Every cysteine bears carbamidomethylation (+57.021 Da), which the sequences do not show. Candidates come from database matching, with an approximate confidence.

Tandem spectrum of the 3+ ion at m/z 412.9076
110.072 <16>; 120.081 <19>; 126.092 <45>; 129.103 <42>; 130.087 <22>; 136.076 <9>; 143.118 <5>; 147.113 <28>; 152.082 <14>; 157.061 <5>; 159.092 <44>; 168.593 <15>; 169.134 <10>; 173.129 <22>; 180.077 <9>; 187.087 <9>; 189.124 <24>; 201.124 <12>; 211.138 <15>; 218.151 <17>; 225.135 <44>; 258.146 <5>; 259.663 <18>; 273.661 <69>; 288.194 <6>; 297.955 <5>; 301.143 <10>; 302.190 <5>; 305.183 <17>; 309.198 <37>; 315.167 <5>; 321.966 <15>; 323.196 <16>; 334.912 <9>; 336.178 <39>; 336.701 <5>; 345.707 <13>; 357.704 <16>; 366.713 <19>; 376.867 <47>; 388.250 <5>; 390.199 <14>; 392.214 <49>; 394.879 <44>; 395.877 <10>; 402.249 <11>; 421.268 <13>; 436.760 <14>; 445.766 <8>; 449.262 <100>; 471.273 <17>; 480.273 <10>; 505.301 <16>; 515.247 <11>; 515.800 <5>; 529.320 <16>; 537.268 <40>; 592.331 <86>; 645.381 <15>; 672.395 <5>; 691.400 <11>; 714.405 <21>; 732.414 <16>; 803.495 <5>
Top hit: [Acetyl]-HRLPVSLSSAK
Certainty: 99%
Competing matches: nothing close
Mods: acetylation on the N-terminus
Elemental formula: C54H93N17O16
Calculated mass: 1235.6986 Da
Bond coverage: 10 of 10
Source protein: Fibroblast growth factor 19 (FGF19, O95750)
Organism: Homo sapiens
Observed mass: 1235.701 Da
Order taken from the database: none
Peak identities:
  110.072 Imm-H
  129.103 y1-H2O
  130.087 y1-NH3
  147.113 y1
  152.082 a1
  168.593 b2²⁺
  180.077 b1
  201.124 y2-NH3
  218.151 y2
  225.135 b3²⁺
  273.661 b4²⁺
  305.183 y3
  323.196 b5²⁺
  336.178 b2
  357.704 b6-H2O²⁺
  366.713 b6²⁺
  392.214 y4
  421.268 a3
  449.262 b3
  505.301 y5
  529.320 y10²⁺
  592.331 y6
  645.381 b5
  691.400 y7
  714.405 b6-H2O
  732.414 b6

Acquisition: Sample source (organism): Homo sapiens. The sample was digested using trypsin. Fragmentation type: HCD.